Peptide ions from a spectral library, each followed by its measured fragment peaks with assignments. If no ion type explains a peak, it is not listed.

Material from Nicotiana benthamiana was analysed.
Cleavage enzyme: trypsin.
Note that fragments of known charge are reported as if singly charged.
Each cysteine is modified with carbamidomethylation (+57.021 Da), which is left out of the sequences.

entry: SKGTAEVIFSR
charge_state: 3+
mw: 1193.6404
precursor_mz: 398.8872
Mz: [102.055, 120.081, 175.119, 262.151, 300.155, 409.219, 522.303, 574.283, 621.370, 673.352]
intensity: [17, 93, 44, 19, 11, 100, 58, 29, 12, 18]
ann: ["Imm-E", "Imm-F", "y1", "y2", "internal AEV", "y3", "y4", "b6", "y5", "b7"]
Match confidence: almost certain

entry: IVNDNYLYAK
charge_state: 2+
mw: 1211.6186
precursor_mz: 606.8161
Mz: [129.102, 130.086, 136.076, 147.113, 185.165, 200.139, 213.160, 214.118, 218.150, 230.077, 344.120, 381.211, 494.297, 507.183, 657.360, 771.402, 869.398, 886.429, 983.444, 1000.471, 1082.514, 1099.540]
intensity: [10, 5, 7, 11, 87, 5, 29, 3, 8, 4, 3, 21, 8, 10, 6, 13, 7, 15, 9, 100, 4, 27]
ann: ["y1-H2O", "y1-NH3", "Imm-Y", "y1", "a2", "y2-H2O", "b2", "internal VN", "y2", "internal ND", "internal NDN", "y3", "y4", "internal NDNY", "y5", "y6", "y7-NH3", "y7", "y8-NH3", "y8", "y9-NH3", "y9"]
Match confidence: almost certain

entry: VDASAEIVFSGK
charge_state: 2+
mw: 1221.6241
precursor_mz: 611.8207
Mz: [120.081, 129.102, 147.113, 187.108, 215.102, 286.139, 291.165, 438.235, 537.303, 650.389, 779.429, 850.467, 937.499, 1008.535, 1123.562]
intensity: [33, 47, 38, 43, 100, 33, 35, 33, 35, 35, 74, 71, 86, 99, 81]
ann: ["Imm-F", "y1-H2O", "y1", "a2", "b2", "b3", "y3", "y4", "y5", "y6", "y7", "y8", "y9", "y10", "y11"]
Match confidence: almost certain